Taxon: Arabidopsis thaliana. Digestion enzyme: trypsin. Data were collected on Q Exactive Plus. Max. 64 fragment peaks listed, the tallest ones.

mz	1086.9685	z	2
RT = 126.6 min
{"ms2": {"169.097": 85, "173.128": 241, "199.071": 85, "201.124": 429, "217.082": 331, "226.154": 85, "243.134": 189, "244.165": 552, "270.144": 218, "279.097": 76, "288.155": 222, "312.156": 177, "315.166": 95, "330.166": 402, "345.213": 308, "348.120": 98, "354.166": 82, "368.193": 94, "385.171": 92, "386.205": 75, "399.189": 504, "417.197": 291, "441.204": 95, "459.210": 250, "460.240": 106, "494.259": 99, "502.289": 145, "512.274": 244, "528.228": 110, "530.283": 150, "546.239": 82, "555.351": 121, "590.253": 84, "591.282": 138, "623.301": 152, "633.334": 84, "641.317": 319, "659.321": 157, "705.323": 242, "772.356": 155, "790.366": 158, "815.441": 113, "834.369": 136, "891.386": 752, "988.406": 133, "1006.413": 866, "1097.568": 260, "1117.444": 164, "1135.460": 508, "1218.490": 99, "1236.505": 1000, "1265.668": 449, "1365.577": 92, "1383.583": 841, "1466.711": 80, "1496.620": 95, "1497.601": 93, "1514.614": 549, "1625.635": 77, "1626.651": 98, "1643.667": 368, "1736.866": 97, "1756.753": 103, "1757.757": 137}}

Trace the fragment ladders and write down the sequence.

The precursor is at m/z 1086.9685, its charge is 2+, and its neutral mass is 2171.922 Da.

y ions: C-terminus first, starting mass water plus a proton (19.018):
y2 244.165: +225.147 = a gap consistent with K + P
y3 345.213: +101.048 = T
y4 460.240: +115.027 = D
y5 591.282: +131.042 = M
y6 705.323: +114.041 = N
y7 834.369: +129.046 = E
y8 891.386: +57.017 = G
y9 1006.413: +115.027 = D
y10 1135.460: +129.047 = E
y11 1236.505: +101.045 = T
y12 1383.583: +147.078 = F
y13 1514.614: +131.031 = M
y14 1643.667: +129.053 = E
y15 1756.753: +113.086 = L/I
What remains between the final y ion and the whole peptide (MH+)? 416.18 = a stretch of undetermined residues

b ions: N-terminus first, starting mass one proton (1.007):
b2 201.124: +200.117 = a gap consistent with L/I + S, or T + V
b3 288.155: +87.031 = S
b4 417.197: +129.042 = E
b5 530.283: +113.086 = L/I
b6 659.321: +129.038 = E
b7 790.366: +131.045 = M

Partial sequence: [200.117]SELEMFTEDGENMDT[225.147]. Leu and Ile weigh the same, so both are written L.

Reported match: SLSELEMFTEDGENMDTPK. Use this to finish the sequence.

SL weighs 200.116, for the gap of 200.117.
PK weighs 225.148, for the gap of 225.147.
Total: 2171.924 Da calculated, 2171.922 Da from the precursor.

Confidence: 99%
Matched peaks: 1236.505 = y11, 1006.413 = y9, 1383.583 = y12, 891.386 = y8, 244.165 = y2, 1514.614 = y13, 1135.460 = y10, 399.189 = b4-H2O, 201.124 = b2, 330.166 = internal LSE, 1643.667 = y14, 217.082 = internal SE, 641.317 = b6-H2O, 345.213 = y3, 417.197 = b4, 459.210 = internal SELE, 512.274 = b5-H2O, 705.323 = y6, 173.128 = a2, 288.155 = b3, 270.144 = b3-H2O, 243.134 = internal EL, 312.156 = internal LSE-H2O, 1117.444 = y10-H2O, 790.366 = b7, 659.321 = b6, 772.356 = b7-H2O, 530.283 = b5, 502.289 = a5, 591.282 = y5, 1757.757 = y15 M+1, 834.369 = y7, 988.406 = y9-H2O, 460.240 = y4, 1756.753 = y15, 1218.490 = y11-H2O, 348.120 = internal MDT, 1626.651 = y14-H2O M+1, 1496.620 = y13-H2O, 1497.601 = y13-NH3, 1365.577 = y12-H2O, 199.071 = internal SE-H2O, 226.154 = y2-H2O, 1625.635 = y14-H2O